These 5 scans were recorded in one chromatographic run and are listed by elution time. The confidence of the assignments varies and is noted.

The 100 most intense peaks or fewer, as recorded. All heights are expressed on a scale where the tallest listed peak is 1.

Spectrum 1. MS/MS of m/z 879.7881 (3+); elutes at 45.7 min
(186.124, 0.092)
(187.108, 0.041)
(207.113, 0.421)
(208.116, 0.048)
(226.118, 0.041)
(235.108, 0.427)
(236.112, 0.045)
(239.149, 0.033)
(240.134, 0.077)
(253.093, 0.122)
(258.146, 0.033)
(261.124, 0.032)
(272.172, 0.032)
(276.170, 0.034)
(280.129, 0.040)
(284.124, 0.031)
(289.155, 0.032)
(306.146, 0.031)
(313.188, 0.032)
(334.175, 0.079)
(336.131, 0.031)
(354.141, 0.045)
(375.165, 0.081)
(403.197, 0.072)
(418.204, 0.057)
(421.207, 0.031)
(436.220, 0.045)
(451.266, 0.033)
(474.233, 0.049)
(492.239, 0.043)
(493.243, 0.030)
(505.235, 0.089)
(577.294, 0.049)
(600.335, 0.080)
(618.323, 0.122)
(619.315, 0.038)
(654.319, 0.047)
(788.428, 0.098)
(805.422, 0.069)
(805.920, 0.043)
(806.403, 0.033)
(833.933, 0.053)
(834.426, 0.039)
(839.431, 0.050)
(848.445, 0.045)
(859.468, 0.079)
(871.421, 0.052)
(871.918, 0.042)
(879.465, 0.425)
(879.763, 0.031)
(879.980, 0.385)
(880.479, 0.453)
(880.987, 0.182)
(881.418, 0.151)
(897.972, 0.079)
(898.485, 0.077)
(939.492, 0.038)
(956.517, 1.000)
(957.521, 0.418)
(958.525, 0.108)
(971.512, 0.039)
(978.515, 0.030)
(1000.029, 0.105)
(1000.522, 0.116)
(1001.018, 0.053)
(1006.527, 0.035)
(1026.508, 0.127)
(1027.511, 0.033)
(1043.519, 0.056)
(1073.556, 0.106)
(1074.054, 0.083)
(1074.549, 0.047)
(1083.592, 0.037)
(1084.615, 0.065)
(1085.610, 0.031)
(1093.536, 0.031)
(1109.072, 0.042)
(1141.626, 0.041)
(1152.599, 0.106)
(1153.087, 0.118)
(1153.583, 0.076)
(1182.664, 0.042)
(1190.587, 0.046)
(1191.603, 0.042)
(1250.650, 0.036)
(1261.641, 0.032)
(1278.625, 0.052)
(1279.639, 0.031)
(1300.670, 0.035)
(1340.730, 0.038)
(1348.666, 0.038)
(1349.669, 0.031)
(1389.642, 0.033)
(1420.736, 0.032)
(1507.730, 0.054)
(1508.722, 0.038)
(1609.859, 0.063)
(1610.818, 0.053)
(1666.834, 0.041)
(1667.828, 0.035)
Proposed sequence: AYVSAFGFKGPD[Carbamidomethyl]QQKPAGILSGGER, 50% / AYVSAFGFK[Carbamidomethyl]GPDQQKPAGILSGGER, 20% / other, 30%
Peak labels under the best match:
186.12 → KG internal
187.11 → VS internal
207.11 → a(2)
208.12 → a(2) iso1
226.12 → PAG internal
235.11 → b(2)
236.11 → b(2) iso1
240.13 → VSA-H2O internal
258.15 → VSA internal
276.17 → FK internal
306.15 → SAF internal
334.18 → b(3)
403.20 → b(4)-H2O
418.20 → y(4)
421.21 → b(4)
474.23 → b(5)-H2O
492.24 → b(5)
505.24 → y(5)
618.32 → y(6)
654.32 → PD[Carbamidomethyl]QQK internal
788.43 → y(8)
805.42 → y(15)^2+
805.92 → y(15)^2+ iso1
833.93 → y(16)^2+
859.47 → y(9)
881.42 → b(16)-NH3^2+
897.97 → y(17)^2+
939.49 → y(10)-NH3
956.52 → y(10)
957.52 → y(10) iso1
958.53 → y(10) iso2
971.51 → b(9)
1000.03 → y(19)^2+
1000.52 → y(19)^2+ iso1
1001.02 → y(19)^2+ iso2
1073.56 → y(20)^2+
1074.05 → y(20)^2+ iso1
1074.55 → y(20)^2+ iso2
1084.62 → y(11)
1085.61 → y(11) iso1
1109.07 → y(21)^2+
1152.60 → y(22)^2+
1340.73 → y(13)
1609.86 → y(15)
1666.83 → y(16)
1667.83 → y(16) iso1

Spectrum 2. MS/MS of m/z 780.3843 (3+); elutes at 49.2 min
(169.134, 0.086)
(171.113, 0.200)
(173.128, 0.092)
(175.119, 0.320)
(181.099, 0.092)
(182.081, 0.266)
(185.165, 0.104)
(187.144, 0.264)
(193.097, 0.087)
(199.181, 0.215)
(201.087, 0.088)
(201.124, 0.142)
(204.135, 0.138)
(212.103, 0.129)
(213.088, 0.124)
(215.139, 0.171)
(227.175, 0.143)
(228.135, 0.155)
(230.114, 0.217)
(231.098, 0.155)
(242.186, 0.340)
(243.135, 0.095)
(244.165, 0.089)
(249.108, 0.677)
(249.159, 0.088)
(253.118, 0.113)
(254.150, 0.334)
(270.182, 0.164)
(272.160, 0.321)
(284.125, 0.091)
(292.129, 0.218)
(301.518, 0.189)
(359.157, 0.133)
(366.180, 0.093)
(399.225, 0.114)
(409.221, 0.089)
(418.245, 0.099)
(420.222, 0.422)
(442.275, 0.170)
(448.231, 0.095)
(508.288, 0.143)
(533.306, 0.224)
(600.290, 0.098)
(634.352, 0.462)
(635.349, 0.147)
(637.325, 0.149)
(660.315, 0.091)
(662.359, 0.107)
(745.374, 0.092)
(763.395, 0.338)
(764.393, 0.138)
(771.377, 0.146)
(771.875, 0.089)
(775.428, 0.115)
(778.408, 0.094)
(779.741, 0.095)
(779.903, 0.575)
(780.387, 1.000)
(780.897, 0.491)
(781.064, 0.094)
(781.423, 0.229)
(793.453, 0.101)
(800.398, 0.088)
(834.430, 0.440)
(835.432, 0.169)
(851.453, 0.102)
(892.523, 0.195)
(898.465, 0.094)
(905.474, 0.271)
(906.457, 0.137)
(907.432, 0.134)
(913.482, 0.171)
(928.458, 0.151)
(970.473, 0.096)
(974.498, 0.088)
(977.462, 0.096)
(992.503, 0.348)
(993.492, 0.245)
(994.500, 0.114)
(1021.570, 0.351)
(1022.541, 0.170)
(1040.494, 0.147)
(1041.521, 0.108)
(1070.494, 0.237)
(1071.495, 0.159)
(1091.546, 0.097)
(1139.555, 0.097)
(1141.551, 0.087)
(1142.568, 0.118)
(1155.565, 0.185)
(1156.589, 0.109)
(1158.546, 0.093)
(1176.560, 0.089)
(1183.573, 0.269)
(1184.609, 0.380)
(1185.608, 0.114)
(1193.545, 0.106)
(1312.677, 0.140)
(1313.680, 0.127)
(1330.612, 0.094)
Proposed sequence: VQDEAGHGLYLYSAAETLGTSR isolated at M+1, 99%
Bonds covered: 13 of 21
Residues the ladder does not order: V1-Q2, D3-A5, G6-L9, G19-S21
Peak labels:
175.12 → y(1)
212.10 → SAA-H2O internal
228.14 → b(2)
230.11 → SAA internal
254.15 → TLG-H2O internal
272.16 → TLG internal
359.16 → SAAE internal
420.22 → y(4)
533.31 → y(5)
634.35 → y(6)
763.40 → y(7)
764.39 → y(7) iso1
834.43 → y(8)
835.43 → y(8) iso1
898.47 → y(17)^2+
905.47 → y(9)
907.43 → b(9)
974.50 → y(10)-H2O
992.50 → y(10)
1070.49 → b(10)
1071.50 → b(10) iso1
1155.57 → y(11)
1183.57 → b(11)

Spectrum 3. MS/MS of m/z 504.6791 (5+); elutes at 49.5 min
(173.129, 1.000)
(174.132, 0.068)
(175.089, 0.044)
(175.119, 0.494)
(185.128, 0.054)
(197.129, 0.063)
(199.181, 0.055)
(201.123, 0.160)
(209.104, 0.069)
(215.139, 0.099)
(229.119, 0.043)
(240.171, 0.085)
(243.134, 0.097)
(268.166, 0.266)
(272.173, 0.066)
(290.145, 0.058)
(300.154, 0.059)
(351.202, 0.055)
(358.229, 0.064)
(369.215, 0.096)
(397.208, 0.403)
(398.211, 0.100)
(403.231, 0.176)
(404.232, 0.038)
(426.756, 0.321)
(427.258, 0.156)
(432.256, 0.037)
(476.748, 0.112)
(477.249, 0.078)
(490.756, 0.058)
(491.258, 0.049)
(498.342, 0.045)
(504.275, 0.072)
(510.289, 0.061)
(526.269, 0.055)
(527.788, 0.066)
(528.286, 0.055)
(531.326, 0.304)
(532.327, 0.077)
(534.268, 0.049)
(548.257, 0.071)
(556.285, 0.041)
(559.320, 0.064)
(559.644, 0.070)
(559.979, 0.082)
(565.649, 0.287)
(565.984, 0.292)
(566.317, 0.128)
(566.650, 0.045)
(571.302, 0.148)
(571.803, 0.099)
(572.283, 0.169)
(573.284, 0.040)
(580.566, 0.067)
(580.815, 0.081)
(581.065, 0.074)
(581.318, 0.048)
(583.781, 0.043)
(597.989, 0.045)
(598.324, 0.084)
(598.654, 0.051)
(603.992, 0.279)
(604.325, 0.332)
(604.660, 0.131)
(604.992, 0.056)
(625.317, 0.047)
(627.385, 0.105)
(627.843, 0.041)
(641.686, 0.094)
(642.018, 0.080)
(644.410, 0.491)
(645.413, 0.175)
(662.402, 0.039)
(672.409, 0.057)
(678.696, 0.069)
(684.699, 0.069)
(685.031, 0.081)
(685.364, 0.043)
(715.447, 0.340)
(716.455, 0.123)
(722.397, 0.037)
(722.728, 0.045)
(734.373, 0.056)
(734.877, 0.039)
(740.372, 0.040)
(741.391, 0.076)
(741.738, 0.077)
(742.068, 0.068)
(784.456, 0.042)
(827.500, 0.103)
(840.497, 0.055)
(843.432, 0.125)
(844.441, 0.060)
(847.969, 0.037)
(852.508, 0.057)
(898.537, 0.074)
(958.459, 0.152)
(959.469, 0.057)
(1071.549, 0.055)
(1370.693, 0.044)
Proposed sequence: SLPGLEIDGNR[Methyl]VISSDHALKLDR, 55% / SLPGLEID[Methyl]GNRVISSDHALKLDR, 20% / SLPGLE[Methyl]IDGNRVISSDHALKLDR, 5% / other, 20%
Peak labels under the best match:
173.13 → a(2)
174.13 → a(2) iso1
175.12 → y(1)
185.13 → AL internal
201.12 → b(2)
209.10 → HA internal
215.14 → LE-CO internal
229.12 → ID internal
243.13 → LE internal
268.17 → LPG internal
290.15 → y(2)
300.15 → GLE internal
358.23 → y(6)^2+
397.21 → PGLE internal
398.21 → PGLE internal iso1
403.23 → y(3)
404.23 → y(3) iso1
426.76 → y(7)^2+
427.26 → y(7)^2+ iso1
510.29 → PGLEI internal
527.79 → y(9)^2+
528.29 → y(9)^2+ iso1
531.33 → y(4)
532.33 → y(4) iso1
565.65 → y(15)^3+
565.98 → y(15)^3+ iso1
566.32 → y(15)^3+ iso2
566.65 → y(15)^3+ iso3
571.30 → y(10)^2+
571.80 → y(10)^2+ iso1
603.99 → y(16)^3+
604.33 → y(16)^3+ iso1
604.66 → y(16)^3+ iso2
604.99 → y(16)^3+ iso3
625.32 → PGLEID internal
627.39 → y(5)-NH3
627.84 → y(11)^2+
641.69 → y(17)^3+
642.02 → y(17)^3+ iso1
644.41 → y(5)
645.41 → y(5) iso1
684.70 → y(18)^3+
685.03 → y(18)^3+ iso1
685.36 → y(18)^3+ iso2
715.45 → y(6)
716.46 → y(6) iso1
722.40 → y(19)^3+
722.73 → y(19)^3+ iso1
847.97 → y(15)^2+
852.51 → y(7)

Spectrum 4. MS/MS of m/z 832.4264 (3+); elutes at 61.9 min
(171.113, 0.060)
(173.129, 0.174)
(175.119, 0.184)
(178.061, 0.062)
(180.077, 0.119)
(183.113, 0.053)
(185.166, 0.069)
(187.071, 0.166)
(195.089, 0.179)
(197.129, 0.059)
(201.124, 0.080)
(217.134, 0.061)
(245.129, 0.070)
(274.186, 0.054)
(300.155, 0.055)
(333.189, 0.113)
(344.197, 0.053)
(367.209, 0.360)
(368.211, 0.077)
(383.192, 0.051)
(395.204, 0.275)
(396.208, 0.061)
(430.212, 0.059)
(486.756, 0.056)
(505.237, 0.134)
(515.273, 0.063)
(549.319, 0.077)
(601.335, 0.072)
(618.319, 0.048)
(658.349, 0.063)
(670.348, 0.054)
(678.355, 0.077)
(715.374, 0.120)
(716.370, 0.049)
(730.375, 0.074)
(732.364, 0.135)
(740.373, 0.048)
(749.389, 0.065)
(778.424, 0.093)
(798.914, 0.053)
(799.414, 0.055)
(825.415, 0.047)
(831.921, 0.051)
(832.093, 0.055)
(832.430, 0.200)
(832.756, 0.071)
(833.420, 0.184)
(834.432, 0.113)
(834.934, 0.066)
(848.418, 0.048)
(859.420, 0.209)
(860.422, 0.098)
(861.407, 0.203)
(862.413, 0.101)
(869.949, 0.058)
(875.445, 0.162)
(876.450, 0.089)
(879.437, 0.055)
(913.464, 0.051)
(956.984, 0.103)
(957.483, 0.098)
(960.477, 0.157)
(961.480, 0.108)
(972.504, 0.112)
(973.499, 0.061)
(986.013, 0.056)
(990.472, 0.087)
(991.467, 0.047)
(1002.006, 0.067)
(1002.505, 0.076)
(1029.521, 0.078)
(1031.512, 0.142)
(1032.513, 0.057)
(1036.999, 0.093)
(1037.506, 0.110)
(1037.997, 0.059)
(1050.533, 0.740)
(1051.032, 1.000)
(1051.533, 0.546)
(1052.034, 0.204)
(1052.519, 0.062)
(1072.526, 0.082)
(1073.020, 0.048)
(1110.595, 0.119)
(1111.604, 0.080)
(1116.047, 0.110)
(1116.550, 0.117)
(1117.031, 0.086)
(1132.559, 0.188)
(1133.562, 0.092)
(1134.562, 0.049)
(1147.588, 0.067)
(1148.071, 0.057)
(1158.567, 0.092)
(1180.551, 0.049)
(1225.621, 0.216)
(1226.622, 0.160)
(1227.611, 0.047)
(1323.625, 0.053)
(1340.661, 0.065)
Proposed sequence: SIGHPFVYPRN[Deamidated]DLGYVENFLR isolated at M+1, 90%
Bonds covered: 10 of 20
Residues the ladder does not order: S1-I2, G3-H4, F6-R10, L13-Y15, N18-L20
Peak labels:
173.13 → a(2)
175.12 → y(1)
183.11 → b(2)-H2O
201.12 → b(2)
344.20 → PFV internal
367.21 → a(4)
368.21 → a(4) iso1
395.20 → b(4)
396.21 → b(4) iso1
549.32 → y(4)
678.36 → y(5)
740.37 → b(13)-H2O^2+
832.09 → precursor^3+
832.43 → precursor^3+ iso1
859.42 → b(15)^2+
1002.01 → y(16)^2+
1002.51 → y(16)^2+ iso1
1050.53 → y(17)^2+
1051.03 → y(17)^2+ iso1
1051.53 → y(17)^2+ iso2
1052.03 → y(17)^2+ iso3
1110.60 → y(9)
1111.60 → y(9) iso1
1225.62 → y(10)
1226.62 → y(10) iso1
1323.63 → y(11)-NH3
1340.66 → y(11)

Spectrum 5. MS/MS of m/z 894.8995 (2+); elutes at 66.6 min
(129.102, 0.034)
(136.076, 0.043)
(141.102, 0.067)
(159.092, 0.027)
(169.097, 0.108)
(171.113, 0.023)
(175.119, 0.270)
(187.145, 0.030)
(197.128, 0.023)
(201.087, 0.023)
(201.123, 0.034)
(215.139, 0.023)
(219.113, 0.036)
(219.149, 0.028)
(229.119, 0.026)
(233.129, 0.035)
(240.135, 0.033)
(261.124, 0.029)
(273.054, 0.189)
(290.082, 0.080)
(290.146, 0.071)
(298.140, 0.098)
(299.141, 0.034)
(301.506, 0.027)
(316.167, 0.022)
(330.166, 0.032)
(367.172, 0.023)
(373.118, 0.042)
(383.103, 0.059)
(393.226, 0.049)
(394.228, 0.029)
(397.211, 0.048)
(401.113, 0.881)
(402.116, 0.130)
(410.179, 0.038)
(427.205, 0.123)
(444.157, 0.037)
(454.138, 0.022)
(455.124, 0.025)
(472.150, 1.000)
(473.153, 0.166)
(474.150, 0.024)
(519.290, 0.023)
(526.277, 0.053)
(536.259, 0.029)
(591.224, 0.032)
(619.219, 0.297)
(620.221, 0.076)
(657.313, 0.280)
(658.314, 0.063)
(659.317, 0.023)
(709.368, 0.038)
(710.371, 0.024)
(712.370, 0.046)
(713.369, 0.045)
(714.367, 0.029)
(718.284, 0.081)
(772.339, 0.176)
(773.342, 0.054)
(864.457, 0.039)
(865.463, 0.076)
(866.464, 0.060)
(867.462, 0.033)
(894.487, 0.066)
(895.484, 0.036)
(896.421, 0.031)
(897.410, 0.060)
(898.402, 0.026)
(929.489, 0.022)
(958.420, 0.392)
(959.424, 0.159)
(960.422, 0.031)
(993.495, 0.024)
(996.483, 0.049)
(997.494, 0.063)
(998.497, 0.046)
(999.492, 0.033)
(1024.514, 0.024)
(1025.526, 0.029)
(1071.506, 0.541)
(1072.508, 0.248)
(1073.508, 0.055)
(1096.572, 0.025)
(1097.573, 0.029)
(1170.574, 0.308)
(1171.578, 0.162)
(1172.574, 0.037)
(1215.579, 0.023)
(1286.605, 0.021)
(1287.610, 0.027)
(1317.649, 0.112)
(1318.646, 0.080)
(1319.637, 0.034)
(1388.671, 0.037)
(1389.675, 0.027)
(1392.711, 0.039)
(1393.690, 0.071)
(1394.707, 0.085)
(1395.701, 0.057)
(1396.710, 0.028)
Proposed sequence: C[Pyro-carbamidomethyl]EQAFVLWDMVHDR, 75% / other, 25%
Peak labels:
159.09 → imm W
175.12 → y(1)
219.11 → AF internal
273.05 → b(2)
290.15 → y(2)
373.12 → a(3)
383.10 → b(3)-H2O
401.11 → b(3)
402.12 → b(3) iso1
410.18 → y(3)-NH3
427.21 → y(3)
444.16 → a(4)
454.14 → b(4)-H2O
455.12 → b(4)-NH3
472.15 → b(4)
473.15 → b(4) iso1
526.28 → y(4)
536.26 → y(8)^2+
591.22 → a(5)
619.22 → b(5)
620.22 → b(5) iso1
657.31 → y(5)
658.31 → y(5) iso1
659.32 → y(5) iso2
718.28 → b(6)
772.34 → y(6)
773.34 → y(6) iso1
958.42 → y(7)
959.42 → y(7) iso1
960.42 → y(7) iso2
1071.51 → y(8)
1072.51 → y(8) iso1
1073.51 → y(8) iso2
1170.57 → y(9)
1171.58 → y(9) iso1
1172.57 → y(9) iso2
1317.65 → y(10)
1318.65 → y(10) iso1
1388.67 → y(11)
1389.68 → y(11) iso1

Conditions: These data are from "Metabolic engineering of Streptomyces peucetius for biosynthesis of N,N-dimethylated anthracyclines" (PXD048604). organism=Streptomyces peucetius subsp. caesius. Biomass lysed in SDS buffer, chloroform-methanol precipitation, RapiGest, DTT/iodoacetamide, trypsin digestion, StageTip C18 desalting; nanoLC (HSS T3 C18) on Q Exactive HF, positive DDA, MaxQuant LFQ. The peptides result from digestion with trypsin. Note that the data were acquired on Q Exactive HF with HCD fragmentation.